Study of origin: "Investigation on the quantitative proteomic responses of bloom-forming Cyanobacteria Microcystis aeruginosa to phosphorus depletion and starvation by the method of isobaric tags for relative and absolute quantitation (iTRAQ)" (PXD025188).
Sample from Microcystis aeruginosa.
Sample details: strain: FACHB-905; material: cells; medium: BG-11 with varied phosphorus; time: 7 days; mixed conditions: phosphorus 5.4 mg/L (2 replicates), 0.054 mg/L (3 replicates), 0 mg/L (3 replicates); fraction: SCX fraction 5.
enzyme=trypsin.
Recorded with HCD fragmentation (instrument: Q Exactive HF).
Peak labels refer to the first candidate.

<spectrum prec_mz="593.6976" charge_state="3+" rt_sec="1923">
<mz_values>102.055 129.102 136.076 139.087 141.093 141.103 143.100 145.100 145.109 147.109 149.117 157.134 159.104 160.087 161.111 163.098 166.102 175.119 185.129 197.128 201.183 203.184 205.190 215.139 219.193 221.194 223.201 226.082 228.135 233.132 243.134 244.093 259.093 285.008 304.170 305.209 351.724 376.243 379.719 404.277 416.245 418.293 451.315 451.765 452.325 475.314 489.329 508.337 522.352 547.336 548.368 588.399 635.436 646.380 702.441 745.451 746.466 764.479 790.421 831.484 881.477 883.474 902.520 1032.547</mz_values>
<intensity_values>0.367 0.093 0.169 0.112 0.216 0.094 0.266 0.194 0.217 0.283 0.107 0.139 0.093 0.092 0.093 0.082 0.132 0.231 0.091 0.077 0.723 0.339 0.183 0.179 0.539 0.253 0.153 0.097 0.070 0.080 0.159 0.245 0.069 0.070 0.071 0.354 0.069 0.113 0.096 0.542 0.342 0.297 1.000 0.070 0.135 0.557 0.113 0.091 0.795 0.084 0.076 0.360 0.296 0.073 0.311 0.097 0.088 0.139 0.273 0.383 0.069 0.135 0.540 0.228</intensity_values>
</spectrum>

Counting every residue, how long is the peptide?
11 residues in total.

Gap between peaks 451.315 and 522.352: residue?
The observed gap, 71.037, agrees with the residue mass of alanine (A), 71.037.

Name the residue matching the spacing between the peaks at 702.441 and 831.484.
The observed gap, 129.043, agrees with the residue mass of glutamate (E), 129.043.

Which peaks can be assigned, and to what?
y1 (451.315); y2 (522.352); b2 (475.314); b1 (404.277); b6 (902.520); b5 (831.484); Imm-E (102.055); b3 (588.399); whole tag (305.209); b4 (702.441); y3 (635.436); y4 (764.479); y4-18 (746.466)

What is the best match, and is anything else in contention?
[iTRAQ8plex]-VAINEAIELAK[iTRAQ8plex]
Confidence: 0.99